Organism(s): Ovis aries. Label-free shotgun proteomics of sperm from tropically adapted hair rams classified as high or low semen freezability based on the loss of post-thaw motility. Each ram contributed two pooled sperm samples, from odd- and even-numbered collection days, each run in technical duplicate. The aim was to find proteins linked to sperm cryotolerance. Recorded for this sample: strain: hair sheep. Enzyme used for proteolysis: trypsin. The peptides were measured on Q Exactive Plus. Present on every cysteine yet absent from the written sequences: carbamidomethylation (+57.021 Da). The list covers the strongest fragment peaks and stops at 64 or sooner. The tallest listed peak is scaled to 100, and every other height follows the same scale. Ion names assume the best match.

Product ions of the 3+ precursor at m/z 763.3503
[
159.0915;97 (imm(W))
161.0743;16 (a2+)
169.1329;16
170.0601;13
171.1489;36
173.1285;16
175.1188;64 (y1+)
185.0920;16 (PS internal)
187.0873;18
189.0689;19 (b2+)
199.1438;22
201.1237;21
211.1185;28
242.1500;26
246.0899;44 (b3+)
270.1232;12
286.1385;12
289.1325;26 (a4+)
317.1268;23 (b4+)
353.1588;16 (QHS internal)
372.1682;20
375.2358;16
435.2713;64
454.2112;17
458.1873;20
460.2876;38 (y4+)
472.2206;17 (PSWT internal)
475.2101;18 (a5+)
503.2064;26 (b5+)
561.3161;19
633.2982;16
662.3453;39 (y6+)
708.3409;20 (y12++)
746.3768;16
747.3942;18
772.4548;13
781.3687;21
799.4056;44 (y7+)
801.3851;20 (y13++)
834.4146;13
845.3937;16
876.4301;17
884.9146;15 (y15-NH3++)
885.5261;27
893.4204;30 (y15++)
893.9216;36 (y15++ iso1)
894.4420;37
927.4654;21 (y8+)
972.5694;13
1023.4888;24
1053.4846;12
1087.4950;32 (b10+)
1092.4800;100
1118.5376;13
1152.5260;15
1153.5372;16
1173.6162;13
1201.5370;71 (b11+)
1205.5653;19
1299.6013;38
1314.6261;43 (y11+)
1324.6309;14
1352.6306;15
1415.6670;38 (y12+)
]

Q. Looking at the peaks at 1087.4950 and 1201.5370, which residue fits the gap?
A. gap=114.0420; residue=asparagine (N); residue mass=114.0429

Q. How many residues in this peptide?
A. Residue count: 20.

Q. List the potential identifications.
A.
1. GMGAWPSWTLNCQHSDTLAR [99%]
Probable second peptide in the scan: ENYNQEWWSLR/2 at m/z 762.85, with y3+ 375.24, y4+ 561.32, y5+ 747.39, y6+ 876.43, y8+ 1118.54